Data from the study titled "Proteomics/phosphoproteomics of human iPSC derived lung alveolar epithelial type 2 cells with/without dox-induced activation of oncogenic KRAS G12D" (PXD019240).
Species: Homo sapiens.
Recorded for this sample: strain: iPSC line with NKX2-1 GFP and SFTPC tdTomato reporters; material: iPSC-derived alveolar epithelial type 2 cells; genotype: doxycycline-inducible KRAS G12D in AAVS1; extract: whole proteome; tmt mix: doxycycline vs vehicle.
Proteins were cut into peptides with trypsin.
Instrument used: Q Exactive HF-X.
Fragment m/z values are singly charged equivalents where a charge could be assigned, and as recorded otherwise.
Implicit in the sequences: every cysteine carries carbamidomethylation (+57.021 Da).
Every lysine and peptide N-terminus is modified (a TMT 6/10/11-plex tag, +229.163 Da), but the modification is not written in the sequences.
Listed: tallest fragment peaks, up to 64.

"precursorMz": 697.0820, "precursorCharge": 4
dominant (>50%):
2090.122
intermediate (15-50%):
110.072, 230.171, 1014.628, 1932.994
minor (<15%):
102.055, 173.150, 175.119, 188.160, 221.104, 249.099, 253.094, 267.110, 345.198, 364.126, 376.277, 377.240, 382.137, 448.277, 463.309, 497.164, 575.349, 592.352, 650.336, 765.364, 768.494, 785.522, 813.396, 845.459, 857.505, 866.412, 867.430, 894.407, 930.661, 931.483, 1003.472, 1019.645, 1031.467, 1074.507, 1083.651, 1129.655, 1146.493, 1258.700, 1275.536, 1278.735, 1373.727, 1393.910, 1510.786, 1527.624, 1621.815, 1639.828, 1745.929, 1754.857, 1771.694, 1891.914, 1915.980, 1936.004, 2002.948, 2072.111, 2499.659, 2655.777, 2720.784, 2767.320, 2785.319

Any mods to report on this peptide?
Yes, this peptide carries deamidation on N13.

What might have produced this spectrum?
* FASDDEHDEHDEN[Deamidated]GATGPVKR: 99%

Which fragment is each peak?
175.12	y(1)
785.52	y(5)
1014.63	y(8)
1129.66	y(9)
1258.70	y(10)
1373.73	y(11)
1510.79	y(12)
1639.83	y(13)
1754.86	y(14)
1891.91	y(15)
377.24	b(1)
448.28	b(2)
650.34	b(4)
765.36	b(5)
894.41	b(6)
1031.47	b(7)
1146.49	b(8)
1275.54	b(9)
1527.62	b(11)
1771.69	b(13)
768.49	y(5)-NH3
1621.82	y(13)-H2O
2002.95	y(16)-H2O
866.41	a(6)
1003.47	a(7)
2785.32	precursor
364.13	DEH-H2O internal
382.14	DEH internal
497.16	DDEH internal
102.06	imm. E
110.07	imm. H
230.17	tag ion

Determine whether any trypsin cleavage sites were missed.
Uncut after K20; total 1.

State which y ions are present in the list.
y1, y5, y8, y9, y10, y11, y12, y13, y14 and y15.

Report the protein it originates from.
Lupus La protein (SSB, P05455), residues 364 to 384.

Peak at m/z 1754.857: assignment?
The ion observed at m/z 1754.857 is y(14). It represents the last 14 residues (DEHDENGATGPVKR), charge 1+.